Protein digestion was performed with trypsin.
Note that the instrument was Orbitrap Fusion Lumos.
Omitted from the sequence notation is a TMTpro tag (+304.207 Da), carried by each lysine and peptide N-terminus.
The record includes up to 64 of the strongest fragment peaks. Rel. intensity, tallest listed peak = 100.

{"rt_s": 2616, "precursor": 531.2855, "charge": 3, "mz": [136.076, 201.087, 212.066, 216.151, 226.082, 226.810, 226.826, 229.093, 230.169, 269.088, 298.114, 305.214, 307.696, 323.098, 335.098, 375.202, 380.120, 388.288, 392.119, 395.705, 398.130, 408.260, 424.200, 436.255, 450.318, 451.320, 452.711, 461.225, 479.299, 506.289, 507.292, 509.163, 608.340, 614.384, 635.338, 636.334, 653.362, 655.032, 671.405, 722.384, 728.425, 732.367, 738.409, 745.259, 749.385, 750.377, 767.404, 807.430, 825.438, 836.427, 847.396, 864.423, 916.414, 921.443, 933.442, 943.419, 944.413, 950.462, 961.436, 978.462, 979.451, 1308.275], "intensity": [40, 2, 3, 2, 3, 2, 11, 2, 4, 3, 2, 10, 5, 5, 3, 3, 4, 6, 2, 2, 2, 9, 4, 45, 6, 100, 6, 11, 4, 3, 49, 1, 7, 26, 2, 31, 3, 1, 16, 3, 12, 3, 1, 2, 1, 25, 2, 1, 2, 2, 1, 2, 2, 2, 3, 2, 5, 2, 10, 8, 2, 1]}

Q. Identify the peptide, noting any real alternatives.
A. MAENNGGYK
Match confidence: 0.99

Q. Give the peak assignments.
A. 451.320 y1, 614.384 y2, 307.696 y2^2, 671.405 y3, 728.425 y4, 436.255 b1, 507.292 b2, 636.334 b3, 750.377 b4, 864.423 b5, 921.443 b6, 978.462 b7, 825.438 y5-17, 732.367 b4-18, 847.396 b5-17, 961.436 b7-17, 408.260 a1, 479.299 a2, 608.340 a3, 722.384 a4, 836.427 a5, 950.462 a7, 201.087 int. AE, 229.093 int. NN, 136.076 immonium Y, 305.214 tag ion

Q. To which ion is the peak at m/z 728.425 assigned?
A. m/z 728.425 is due to y4, that is, the last 4 residues (GGYK), charge 1+.

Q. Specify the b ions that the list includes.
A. b1, b2, b3, b4, b5, b6 and b7.

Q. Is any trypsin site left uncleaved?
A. No site was missed.

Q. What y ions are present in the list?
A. y1, y2, y3 and y4.